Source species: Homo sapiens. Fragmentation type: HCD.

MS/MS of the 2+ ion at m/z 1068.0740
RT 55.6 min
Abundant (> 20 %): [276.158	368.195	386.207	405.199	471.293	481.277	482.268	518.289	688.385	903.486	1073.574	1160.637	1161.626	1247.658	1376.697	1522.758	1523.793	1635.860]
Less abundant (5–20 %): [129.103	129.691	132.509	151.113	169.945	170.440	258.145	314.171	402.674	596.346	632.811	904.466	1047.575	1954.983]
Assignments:
- y2+, 276.158
- y3+, 405.199
- y4+, 518.289
- y6+, 688.385
- y8+, 903.486
- y10+, 1073.574
- y11+, 1160.637
- y12+, 1247.658
- y14+, 1522.758
- y15+, 1635.860
- b4+, 386.207
- y1-H2O+, 129.103
- y2-H2O+, 258.145
- b4-H2O+, 368.195
- b5-H2O+, 481.277
- b5-NH3+, 482.268
Candidate peptides: {"LANSILFQSSGLTNGIIEEK via the M+1 peak": "tentative, 45%", "LANSILFQ[+0.9840]SSGLTNGIIEEK": "tentative, 40%"}
The 1 Da shift has two readings: isotope or deamidation.
Protein: Guanine nucleotide-binding protein-like 3 (GNL3, Q9BVP2)
Taxon: Homo sapiens
Neutral mass: 2134.133 Da (M+1 peak)